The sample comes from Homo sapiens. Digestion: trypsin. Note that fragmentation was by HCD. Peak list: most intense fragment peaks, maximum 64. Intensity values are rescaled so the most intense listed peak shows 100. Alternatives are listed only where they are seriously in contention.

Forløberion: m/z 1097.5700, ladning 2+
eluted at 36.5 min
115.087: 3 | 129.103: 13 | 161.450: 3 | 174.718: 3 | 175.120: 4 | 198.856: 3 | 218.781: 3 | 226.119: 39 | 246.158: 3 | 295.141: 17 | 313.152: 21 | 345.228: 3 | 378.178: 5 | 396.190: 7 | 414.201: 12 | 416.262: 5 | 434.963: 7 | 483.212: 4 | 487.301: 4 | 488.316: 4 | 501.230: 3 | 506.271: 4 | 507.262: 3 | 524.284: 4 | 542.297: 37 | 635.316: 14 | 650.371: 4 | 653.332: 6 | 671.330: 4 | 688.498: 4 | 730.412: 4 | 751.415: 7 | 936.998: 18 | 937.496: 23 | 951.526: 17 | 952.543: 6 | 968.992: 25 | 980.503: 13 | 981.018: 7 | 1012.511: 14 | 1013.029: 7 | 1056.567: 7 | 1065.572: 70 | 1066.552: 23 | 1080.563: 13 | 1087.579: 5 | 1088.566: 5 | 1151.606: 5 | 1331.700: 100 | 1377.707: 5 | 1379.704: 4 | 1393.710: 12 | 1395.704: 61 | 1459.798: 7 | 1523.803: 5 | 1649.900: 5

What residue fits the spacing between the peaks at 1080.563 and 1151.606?
Gap of 71.043 observed, consistent with residue mass 71.037 for alanine (A).

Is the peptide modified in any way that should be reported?
Yes, the following: oxidation on M10.

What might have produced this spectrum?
{"AVSPQSTKPM(ox)AESITYAAVAR": 0.99}

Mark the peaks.
y1 175.12; y2 246.16; internal-SPQ-H2O 295.14; internal-SPQ 313.15; y3 345.23; internal-PQST 414.20; y4 416.26; y5 487.30; internal-PQSTK 542.30; y6 650.37; b7-H2O 653.33; b7 671.33; y7 751.42; y18-CH4SO 2+ 937.00; y18-CH4SO 2+ isotope 937.50; y9 951.53; y18 2+ 968.99; y19 2+ 1012.51; p-CH4SO 2+ 1065.57; y10 1080.56; p-H2O 2+ 1088.57; y11 1151.61; y13-CH4SO 1331.70; y13-H2O 1377.71; y13 1395.70; y14-CH4SO 1459.80; y14 1523.80

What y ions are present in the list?
y1, y2, y3, y4, y5, y6, y7, y9, y10, y11, y13, y14, y18 and y19.

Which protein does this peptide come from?
Leukocyte-associated immunoglobulin-like receptor 1 (LAIR1, Q6GTX8), residues 266 to 286.

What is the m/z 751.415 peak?
The peak at m/z 751.415 is y7: the last 7 residues (TYAAVAR), charge 1+.

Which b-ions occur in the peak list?
b7.